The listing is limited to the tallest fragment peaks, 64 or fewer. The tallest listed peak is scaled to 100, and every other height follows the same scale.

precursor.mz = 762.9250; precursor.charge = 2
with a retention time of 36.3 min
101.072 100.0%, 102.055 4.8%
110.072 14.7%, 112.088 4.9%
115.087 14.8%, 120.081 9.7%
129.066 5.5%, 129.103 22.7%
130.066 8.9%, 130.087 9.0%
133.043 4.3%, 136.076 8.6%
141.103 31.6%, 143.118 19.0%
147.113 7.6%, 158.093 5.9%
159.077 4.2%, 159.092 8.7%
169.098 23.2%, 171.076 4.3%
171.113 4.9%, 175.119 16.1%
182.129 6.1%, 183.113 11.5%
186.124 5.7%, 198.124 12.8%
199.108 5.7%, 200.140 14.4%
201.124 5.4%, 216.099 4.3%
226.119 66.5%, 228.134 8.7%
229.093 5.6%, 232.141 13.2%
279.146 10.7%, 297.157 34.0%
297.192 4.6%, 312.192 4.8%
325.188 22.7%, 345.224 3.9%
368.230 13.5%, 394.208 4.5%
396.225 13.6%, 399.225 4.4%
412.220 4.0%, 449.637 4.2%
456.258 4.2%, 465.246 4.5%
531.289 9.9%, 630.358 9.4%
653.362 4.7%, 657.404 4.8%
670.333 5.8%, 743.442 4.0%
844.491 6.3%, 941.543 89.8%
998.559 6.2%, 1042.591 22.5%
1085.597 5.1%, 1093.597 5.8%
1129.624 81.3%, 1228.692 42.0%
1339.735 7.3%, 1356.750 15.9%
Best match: APQVSTPTLVE[Carbamidomethyl]IGR
Reliability: 90%
PTMs: carbamidomethylation on E11
Formula: C66H113N19O22
Precursor error: +3.1 ppm
Intensity explained: 77%
Species: Equus caballus
Observed mass: 1523.835 Da
Peak identities:
101.072 100.0% <imm Q>, 102.055 4.8% <n/a>
110.072 14.7% <n/a>, 112.088 4.9% <imm R-NH3>
115.087 14.8% <n/a>, 120.081 9.7% <n/a>
129.066 5.5% <n/a>, 129.103 22.7% <n/a>
130.066 8.9% <n/a>, 130.087 9.0% <n/a>
133.043 4.3% <n/a>, 136.076 8.6% <n/a>
141.103 31.6% <a2>, 143.118 19.0% <int. IG-CO>
147.113 7.6% <n/a>, 158.093 5.9% <y1-NH3>
159.077 4.2% <n/a>, 159.092 8.7% <n/a>
169.098 23.2% <b2>, 171.076 4.3% <n/a>
171.113 4.9% <int. IG>, 175.119 16.1% <y1>
182.129 6.1% <n/a>, 183.113 11.5% <n/a>
186.124 5.7% <n/a>, 198.124 12.8% <int. PQ-CO>
199.108 5.7% <int. TP>, 200.140 14.4% <int. QV-CO>
201.124 5.4% <n/a>, 216.099 4.3% <n/a>
226.119 66.5% <int. PQ>, 228.134 8.7% <int. QV>
229.093 5.6% <n/a>, 232.141 13.2% <y2>
279.146 10.7% <b3-H2O>, 297.157 34.0% <b3>
297.192 4.6% <n/a>, 312.192 4.8% <int. PTL>
325.188 22.7% <int. PQV>, 345.224 3.9% <y3>
368.230 13.5% <a4>, 394.208 4.5% <n/a>
396.225 13.6% <b4>, 399.225 4.4% <int. LVE[Carbamidomethyl]>
412.220 4.0% <int. PQVS>, 449.637 4.2% <n/a>
456.258 4.2% <n/a>, 465.246 4.5% <b5-H2O>
531.289 9.9% <y4>, 630.358 9.4% <y5>
653.362 4.7% <n/a>, 657.404 4.8% <n/a>
670.333 5.8% <n/a>, 743.442 4.0% <y6>
844.491 6.3% <y7>, 941.543 89.8% <y8>
998.559 6.2% <n/a>, 1042.591 22.5% <y9>
1085.597 5.1% <n/a>, 1093.597 5.8% <n/a>
1129.624 81.3% <y10>, 1228.692 42.0% <y11>
1339.735 7.3% <y12-NH3>, 1356.750 15.9% <y12>

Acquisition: Origin (species): Equus caballus. Sample details: material: synovial fluid; extract: native (no depletion). Proteins were digested with trypsin. These spectra were measured on Q Exactive.